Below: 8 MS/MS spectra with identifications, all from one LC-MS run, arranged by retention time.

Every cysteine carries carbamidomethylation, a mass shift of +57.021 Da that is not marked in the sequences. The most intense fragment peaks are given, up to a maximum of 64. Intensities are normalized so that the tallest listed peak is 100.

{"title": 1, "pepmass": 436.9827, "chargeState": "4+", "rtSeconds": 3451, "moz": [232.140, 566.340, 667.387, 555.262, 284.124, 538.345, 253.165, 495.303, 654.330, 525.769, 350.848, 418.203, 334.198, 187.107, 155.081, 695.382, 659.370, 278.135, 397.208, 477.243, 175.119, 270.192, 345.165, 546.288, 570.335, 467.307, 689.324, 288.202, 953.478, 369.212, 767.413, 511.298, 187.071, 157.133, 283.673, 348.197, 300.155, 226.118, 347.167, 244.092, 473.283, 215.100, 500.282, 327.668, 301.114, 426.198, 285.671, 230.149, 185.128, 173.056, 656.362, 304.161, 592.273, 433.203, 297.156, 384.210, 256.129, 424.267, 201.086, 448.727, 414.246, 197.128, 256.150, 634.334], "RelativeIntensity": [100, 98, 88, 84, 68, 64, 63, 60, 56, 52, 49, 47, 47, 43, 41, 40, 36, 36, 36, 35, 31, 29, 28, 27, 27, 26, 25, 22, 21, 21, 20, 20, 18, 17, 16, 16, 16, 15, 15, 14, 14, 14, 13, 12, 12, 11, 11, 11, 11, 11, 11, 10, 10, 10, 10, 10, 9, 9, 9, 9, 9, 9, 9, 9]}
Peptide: LRPGAAEPGEIVHADGR, 99%
Mods: none
Chemical formula: C74H121N25O24
Share of listed intensity explained: 73%
Bond coverage: 13 of 16
Annotated peaks: int(PG) 155.081; int(DG) 173.056; y1+ 175.119; int(GE) 187.071; int(AE) 201.086; int(PGA) 226.118; y2+ 232.140; int(ADG) 244.092; b2-NH3+ 253.165; b2+ 270.192; y5++ 278.135; b6++ 283.673; int(EPG) 284.124; int(PGAA) 297.156; int(GEI) 300.155; y6++ 327.668; y3+ 347.167; b7++ 348.197; y10+++ 350.848; y7++ 384.210; int(PGEI) 397.208; y4+ 418.203; b4+ 424.267; int(PGAAE) 426.198; a5+ 467.307; y9++ 477.243; b5+ 495.303; y10++ 525.769; a6+ 538.345; y5+ 555.262; b6+ 566.340; y6+ 654.330; a7+ 667.387; b7+ 695.382; y7+ 767.413; y9+ 953.478

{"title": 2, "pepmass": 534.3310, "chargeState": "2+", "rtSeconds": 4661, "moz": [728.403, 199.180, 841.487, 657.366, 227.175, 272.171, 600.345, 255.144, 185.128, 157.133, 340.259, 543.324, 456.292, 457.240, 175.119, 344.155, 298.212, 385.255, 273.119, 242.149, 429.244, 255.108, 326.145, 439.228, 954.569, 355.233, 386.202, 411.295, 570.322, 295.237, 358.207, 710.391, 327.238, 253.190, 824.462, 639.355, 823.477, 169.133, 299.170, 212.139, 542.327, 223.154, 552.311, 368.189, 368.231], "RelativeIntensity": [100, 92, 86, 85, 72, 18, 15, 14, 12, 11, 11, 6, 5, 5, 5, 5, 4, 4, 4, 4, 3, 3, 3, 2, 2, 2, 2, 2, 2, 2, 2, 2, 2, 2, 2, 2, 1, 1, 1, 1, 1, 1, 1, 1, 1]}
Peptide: LIIAGGSAIPR, 99%
Mods: none
Chemical formula: C48H86N14O13
Share of listed intensity explained: 93%
Bond coverage: 10 of 10
Annotated peaks: int(IA-CO) 157.133; y1+ 175.119; int(IA) 185.128; a2+ 199.180; b2+ 227.175; int(IAG) 242.149; y2-NH3+ 255.144; y2+ 272.171; int(AGGS) 273.119; int(IIA) 298.212; int(IAGG) 299.170; b3+ 340.259; int(IIAG) 355.233; y3-NH3+ 368.231; y3+ 385.255; b4+ 411.295; y4+ 456.292; y5+ 543.324; y6+ 600.345; y7-H2O+ 639.355; y7+ 657.366; y8-H2O+ 710.391; y8+ 728.403; y9-H2O+ 823.477; y9-NH3+ 824.462; y9+ 841.487; y10+ 954.569

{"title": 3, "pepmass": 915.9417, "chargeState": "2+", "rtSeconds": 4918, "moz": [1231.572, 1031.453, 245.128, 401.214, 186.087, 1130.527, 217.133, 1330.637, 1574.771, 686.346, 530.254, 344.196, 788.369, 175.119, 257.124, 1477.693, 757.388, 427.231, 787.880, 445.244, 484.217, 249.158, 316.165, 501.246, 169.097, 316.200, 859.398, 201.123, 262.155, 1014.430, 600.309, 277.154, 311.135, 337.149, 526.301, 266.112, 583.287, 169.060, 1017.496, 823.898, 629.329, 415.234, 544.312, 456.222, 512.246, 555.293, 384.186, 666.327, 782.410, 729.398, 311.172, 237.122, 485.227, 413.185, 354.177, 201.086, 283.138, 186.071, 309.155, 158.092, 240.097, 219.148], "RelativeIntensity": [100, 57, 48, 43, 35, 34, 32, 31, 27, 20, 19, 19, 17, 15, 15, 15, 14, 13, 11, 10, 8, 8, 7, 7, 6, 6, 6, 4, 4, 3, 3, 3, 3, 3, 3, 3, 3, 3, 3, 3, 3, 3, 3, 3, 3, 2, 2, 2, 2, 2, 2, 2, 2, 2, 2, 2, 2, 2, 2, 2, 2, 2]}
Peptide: ANAPFVTVNCAGVEPER, 99%
Mods: only the fixed ones
Chemical formula: C78H123N23O26S
Share of listed intensity explained: 86%
Bond coverage: 13 of 16
Annotated peaks: a2+ 158.092; b2-NH3+ 169.060; int(AP) 169.097; y1+ 175.119; b2+ 186.087; int(VT) 201.123; int(PF-CO) 217.133; b3-NH3+ 240.097; int(PF) 245.128; b3+ 257.124; int(NAP) 283.138; int(APF) 316.165; b4-NH3+ 337.149; int(PFV) 344.196; b4+ 354.177; y3-NH3+ 384.186; y3+ 401.214; int(APFV) 415.234; int(PFVT) 445.244; b5-NH3+ 484.217; b5+ 501.246; y4-H2O+ 512.246; y4+ 530.254; int(PFVTV) 544.312; b6-NH3+ 583.287; b6+ 600.309; y5+ 629.329; y6+ 686.346; y7+ 757.388; b8-H2O+ 782.410; y14++ 787.880; y9-NH3+ 1014.430; y9+ 1031.453; y10+ 1130.527; y11+ 1231.572; y12+ 1330.637; y13+ 1477.693; y14+ 1574.771

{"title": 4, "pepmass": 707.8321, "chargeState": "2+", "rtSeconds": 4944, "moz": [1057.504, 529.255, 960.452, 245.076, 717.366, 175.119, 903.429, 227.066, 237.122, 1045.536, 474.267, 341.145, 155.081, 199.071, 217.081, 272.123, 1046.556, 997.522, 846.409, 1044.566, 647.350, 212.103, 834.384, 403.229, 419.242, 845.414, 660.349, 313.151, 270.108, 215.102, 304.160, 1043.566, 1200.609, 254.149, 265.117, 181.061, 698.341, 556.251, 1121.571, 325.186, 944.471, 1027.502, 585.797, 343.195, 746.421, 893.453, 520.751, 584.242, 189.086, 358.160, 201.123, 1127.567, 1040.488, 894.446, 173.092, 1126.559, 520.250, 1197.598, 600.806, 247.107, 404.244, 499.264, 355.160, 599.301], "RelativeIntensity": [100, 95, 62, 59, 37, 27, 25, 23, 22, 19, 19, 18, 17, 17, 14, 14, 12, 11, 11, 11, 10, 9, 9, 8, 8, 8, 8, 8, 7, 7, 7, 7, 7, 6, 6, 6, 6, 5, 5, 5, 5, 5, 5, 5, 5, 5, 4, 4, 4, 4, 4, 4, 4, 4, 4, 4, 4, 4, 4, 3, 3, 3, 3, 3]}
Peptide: EDLPGGEGWAVER, 99%
Mods: none
Chemical formula: C61H91N17O22
Share of listed intensity explained: 66%
Bond coverage: 11 of 12
Annotated peaks: int(PG) 155.081; y1+ 175.119; int(PGG) 212.103; a2+ 217.081; b2-H2O+ 227.066; b2+ 245.076; y2+ 304.160; int(LPGG) 325.186; int(PGGE) 341.145; b3+ 358.160; y3+ 403.229; y4+ 474.267; y10-H2O++ 520.250; y10-H2O++ 13C 520.751; y10++ 529.255; int(PGGEGW) 584.242; y11++ 585.797; y5+ 660.349; y6+ 717.366; y7+ 846.409; y8+ 903.429; y9+ 960.452; y10+ 1057.504

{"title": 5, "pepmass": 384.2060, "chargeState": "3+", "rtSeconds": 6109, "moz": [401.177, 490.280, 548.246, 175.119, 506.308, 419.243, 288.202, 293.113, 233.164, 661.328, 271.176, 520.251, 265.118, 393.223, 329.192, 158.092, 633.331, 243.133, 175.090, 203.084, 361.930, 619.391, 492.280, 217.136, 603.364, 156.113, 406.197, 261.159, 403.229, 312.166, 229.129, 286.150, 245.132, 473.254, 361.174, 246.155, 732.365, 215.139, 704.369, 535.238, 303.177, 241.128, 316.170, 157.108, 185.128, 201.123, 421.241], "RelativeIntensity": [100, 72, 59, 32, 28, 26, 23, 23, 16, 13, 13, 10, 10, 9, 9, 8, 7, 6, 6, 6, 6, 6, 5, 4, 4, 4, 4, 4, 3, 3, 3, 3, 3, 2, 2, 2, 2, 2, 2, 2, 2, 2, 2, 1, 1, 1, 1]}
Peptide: REDFLAMLR, 99%
Mods: none
Chemical formula: C50H83N15O14S
Share of listed intensity explained: 76%
Bond coverage: 7 of 8
Annotated peaks: y1-H2O+ 157.108; y1-NH3+ 158.092; int(AM-CO) 175.090; y1+ 175.119; int(LA) 185.128; int(AM) 203.084; int(ML-CO) 217.136; int(FL-CO) 233.164; int(ML) 245.132; int(FL) 261.159; y2-NH3+ 271.176; b2+ 286.150; y2+ 288.202; int(LAM) 316.170; b3+ 401.177; y3+ 419.243; y4-NH3+ 473.254; y4+ 490.280; a4+ 520.251; b4+ 548.246; y5+ 603.364; a5+ 633.331; b5+ 661.328; a6+ 704.369; b6+ 732.365

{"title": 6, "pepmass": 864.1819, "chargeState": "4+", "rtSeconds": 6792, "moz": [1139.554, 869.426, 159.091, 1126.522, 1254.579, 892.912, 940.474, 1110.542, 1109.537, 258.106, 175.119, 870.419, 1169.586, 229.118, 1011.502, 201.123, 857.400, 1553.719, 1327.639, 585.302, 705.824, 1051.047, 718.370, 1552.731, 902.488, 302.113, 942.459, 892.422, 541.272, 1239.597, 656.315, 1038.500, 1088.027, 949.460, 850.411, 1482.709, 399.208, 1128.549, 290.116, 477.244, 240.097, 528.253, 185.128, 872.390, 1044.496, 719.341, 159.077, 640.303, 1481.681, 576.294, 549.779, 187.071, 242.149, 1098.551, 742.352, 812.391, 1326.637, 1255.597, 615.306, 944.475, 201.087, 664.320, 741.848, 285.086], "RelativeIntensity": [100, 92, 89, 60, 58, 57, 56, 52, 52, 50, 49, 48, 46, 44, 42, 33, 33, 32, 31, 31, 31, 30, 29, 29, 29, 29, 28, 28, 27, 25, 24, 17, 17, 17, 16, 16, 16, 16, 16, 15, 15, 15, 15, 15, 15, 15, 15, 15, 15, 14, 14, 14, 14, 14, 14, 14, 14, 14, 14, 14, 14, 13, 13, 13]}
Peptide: LQGARDEVATGAISGAVGTFANIDPAVEEHVCAK, 90%
Mods: only the fixed ones
Chemical formula: C147H237N43O51S
Share of listed intensity explained: 33%
Bond coverage: 11 of 33
Annotated peaks: y2-NH3+ 201.123; b2+ 242.149; y4+ 477.244; b11-NH3++ 541.272; b11++ 549.779; b12-H2O++ 576.294; b12++ 585.302; y15++ 850.411; b19-NH3++ 869.426; y7+ 872.390; y16-NH3++ 892.422; b9+ 940.474; b11+ 1098.551; y10+ 1139.554; b12+ 1169.586; y11+ 1254.579; y13+ 1481.681; y14+ 1552.731

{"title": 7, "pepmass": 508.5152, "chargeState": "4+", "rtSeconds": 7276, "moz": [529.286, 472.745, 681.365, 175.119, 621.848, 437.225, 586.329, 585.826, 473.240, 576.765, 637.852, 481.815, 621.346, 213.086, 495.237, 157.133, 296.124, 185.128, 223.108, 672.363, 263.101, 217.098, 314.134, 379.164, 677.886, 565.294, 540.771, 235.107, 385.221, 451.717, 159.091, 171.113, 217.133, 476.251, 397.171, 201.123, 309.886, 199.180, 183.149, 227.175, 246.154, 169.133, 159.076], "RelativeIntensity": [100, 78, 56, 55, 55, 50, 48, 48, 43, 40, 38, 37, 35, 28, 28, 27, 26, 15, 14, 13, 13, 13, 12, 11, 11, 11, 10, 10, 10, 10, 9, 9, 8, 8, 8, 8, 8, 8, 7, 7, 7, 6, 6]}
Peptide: FDPDTTLAILAGFSHNRR, 90%
Mods: none
Chemical formula: C90H139N27O27
Share of listed intensity explained: 48%
Bond coverage: 8 of 17
Annotated peaks: y1+ 175.119; a2+ 235.107; b2+ 263.101; int(PDT-H2O) 296.124; int(PDT) 314.134; y7++ 437.225; y8++ 472.745; y9++ 529.286; y4-NH3+ 565.294; y10++ 585.826; y10++ 13C 586.329; y11++ 621.346; y12++ 677.886

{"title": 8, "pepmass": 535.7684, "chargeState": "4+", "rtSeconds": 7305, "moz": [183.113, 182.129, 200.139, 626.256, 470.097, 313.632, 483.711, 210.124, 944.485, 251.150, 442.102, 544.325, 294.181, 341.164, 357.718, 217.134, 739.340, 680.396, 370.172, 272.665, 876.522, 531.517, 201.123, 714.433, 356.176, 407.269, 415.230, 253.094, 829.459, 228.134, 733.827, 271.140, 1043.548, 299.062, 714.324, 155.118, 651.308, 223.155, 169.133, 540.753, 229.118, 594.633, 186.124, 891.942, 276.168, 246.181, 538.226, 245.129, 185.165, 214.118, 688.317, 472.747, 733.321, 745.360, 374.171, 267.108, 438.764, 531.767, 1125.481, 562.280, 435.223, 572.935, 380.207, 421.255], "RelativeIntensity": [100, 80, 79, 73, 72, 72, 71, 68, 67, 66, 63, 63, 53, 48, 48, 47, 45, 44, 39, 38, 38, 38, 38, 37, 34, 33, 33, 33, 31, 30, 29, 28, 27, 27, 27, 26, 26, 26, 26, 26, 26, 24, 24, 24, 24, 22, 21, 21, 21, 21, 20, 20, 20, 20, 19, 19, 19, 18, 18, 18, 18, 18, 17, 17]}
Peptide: QVMPFEHDLVDDGIHLFK, 99%
Mods: none
Chemical formula: C98H146N24O28S
Share of listed intensity explained: 47%
Bond coverage: 10 of 17
Annotated peaks: a2+ 200.139; b2-H2O+ 210.124; b2+ 228.134; y4++ 272.665; y2+ 294.181; b3-H2O+ 341.164; y6++ 357.718; int(PFE) 374.171; y3+ 407.269; y7++ 415.230; int(GIHL) 421.255; y8++ 472.747; b8-H2O++ 483.711; prec-NH3++++ 531.517; prec-NH3++++ 13C 531.767; b9-NH3++ 540.753; y4+ 544.325; y14+++ 562.280; y15+++ 594.633; int(PFEHD) 626.256; b6-H2O+ 714.324; y6+ 714.433; b13-H2O++ 733.321; b13-NH3++ 733.827; int(PFEHDL) 739.340; y7+ 829.459; y8+ 944.485; y9+ 1043.548

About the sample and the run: Organisms in this study: Alteromonas macleodii and Ruegeria pomeroyi DSS-3. Enzymatic digestion was performed using trypsin. Note that the instrument was Orbitrap Fusion.